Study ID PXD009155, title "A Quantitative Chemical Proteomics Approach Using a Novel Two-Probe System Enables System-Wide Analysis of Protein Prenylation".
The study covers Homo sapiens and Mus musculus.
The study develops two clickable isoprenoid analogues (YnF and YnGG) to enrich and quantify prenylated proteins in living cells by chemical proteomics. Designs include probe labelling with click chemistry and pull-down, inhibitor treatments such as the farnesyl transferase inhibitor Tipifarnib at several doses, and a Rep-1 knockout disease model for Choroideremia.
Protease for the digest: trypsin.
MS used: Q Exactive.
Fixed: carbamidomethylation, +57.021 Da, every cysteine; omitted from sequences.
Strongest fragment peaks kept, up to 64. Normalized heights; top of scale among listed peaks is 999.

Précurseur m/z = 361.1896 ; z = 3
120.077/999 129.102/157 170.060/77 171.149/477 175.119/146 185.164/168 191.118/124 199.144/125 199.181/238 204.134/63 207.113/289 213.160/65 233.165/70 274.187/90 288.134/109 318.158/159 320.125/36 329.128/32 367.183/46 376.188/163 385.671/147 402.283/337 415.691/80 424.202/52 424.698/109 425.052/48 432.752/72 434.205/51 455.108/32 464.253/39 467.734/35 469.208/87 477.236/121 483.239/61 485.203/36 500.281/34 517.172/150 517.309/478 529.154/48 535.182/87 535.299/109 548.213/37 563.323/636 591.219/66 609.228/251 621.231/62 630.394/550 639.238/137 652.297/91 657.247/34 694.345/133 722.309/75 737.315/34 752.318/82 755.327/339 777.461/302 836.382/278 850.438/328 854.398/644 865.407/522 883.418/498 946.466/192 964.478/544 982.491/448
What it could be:
1. VVLIGDSGVGK plus a calcium ion in place of two protons (+37.947 Da), site not determined (confidence 0.90)
Precursor neutral mass: 1080.547 Da
Assigned peaks: 129.102 [y1-H2O], 171.149 [a2], 199.144 [b2], 204.134 [y2], 320.125 [y7-H2O(2+)], 329.128 [y7(2+)], 385.671 [y8(2+)], 483.239 [y10-NH3(2+)], 639.238 [y7-H2O], 657.247 [y7], 752.318 [y8-H2O], 865.407 [y9-H2O], 883.418 [y9], 964.478 [y10-H2O], 982.491 [y10]